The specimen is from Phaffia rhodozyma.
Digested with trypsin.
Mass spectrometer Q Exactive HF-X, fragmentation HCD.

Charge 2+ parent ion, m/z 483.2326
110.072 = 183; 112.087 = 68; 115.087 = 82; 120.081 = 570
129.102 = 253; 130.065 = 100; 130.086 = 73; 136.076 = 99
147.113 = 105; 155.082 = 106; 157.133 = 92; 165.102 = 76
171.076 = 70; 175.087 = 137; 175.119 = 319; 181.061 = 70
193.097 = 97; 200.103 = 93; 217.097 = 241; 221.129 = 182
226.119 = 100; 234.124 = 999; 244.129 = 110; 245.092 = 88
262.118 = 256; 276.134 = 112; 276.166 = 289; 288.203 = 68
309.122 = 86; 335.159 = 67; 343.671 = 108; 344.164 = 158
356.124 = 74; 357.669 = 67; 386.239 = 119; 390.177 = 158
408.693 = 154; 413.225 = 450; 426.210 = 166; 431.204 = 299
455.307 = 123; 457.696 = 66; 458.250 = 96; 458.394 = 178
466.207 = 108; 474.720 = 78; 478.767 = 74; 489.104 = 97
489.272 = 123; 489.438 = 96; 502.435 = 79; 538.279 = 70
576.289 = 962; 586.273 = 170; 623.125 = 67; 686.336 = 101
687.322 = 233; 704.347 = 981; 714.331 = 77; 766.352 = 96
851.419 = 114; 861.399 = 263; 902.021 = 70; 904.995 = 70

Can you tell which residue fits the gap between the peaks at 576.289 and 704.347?
The distance between the peaks is 128.058, which fits the residue mass of glutamine (Q), 128.059.

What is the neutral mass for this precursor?
With 1.00728 as the proton mass, (m/z − 1.00728) × 2 = 964.451 Da.

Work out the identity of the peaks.
mz,ion
234.12,a2
704.35,y5
576.29,y4
120.08,immonium F
413.23,y3
175.12,y1
276.17,y2
262.12,b2
687.32,y5-NH3
110.07,immonium H
426.21,y6²⁺
344.16,y5-NH3²⁺
390.18,b3
851.42,y6
276.13,int(FQ)
343.67,y5-H2O²⁺
686.34,y5-H2O
136.08,immonium Y
245.09,b2-NH3
474.72,parent-NH3²⁺
112.09,immonium R-NH3

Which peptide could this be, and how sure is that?
NFQYHTR
P(correct): 99%
Competing matches: -

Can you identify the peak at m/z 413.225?
The identity of the m/z 413.225 peak is y3: the last 3 residues (HTR), charge 1+.

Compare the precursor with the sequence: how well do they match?
The expected m/z is 483.2330, making the error -0.9 ppm.

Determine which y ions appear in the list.
y1, y2, y3, y4, y5 and y6.